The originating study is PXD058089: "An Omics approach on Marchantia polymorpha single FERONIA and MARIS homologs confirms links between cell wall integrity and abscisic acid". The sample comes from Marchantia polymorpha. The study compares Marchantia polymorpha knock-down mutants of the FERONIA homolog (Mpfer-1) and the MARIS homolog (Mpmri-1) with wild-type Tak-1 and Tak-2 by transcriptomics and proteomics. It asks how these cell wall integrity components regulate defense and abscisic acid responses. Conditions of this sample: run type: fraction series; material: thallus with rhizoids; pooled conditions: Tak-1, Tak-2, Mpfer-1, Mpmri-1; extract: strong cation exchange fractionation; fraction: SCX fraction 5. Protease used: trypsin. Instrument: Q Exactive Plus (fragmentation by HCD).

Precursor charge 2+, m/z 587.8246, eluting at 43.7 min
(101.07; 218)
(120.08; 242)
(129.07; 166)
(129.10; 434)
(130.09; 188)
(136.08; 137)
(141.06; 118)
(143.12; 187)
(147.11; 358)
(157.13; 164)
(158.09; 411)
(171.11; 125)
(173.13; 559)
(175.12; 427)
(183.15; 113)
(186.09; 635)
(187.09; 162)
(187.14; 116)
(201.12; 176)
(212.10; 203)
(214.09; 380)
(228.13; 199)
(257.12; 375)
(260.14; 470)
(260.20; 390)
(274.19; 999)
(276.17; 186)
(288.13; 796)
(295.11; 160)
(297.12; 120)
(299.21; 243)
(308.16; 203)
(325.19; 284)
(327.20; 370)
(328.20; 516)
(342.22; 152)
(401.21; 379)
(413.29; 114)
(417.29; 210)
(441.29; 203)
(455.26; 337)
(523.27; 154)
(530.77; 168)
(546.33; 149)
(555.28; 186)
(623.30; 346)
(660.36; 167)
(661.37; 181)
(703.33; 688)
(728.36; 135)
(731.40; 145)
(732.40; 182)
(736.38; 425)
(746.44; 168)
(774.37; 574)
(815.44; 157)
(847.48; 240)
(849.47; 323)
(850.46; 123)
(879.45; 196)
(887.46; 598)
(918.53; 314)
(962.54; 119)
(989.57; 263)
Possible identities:
1) NAAATSLASAAVK (0.99)
Mods: none; Elemental formula: C49H87N15O18; Calculated monoisotopic mass: 1173.6354 Da; Precursor mass error: -0.6 ppm; Intensity explained: 21%; Backbone bonds with an ion: 6 of 12; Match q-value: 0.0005; Protein match: SWI/SNF complex subunit SWI3D (AXG93_3986s1110, A0A176VTG7); Protein positions: 825-837; Measured neutral mass: 1173.635 Da
What each peak is:
129.10 → y1-H2O
130.09 → y1-NH3
147.11 → y1
158.09 → a2
186.09 → b2
257.12 → b3
299.21 → y3-H2O
546.33 → y6
746.44 → y8
847.48 → y9
918.53 → y10
989.57 → y11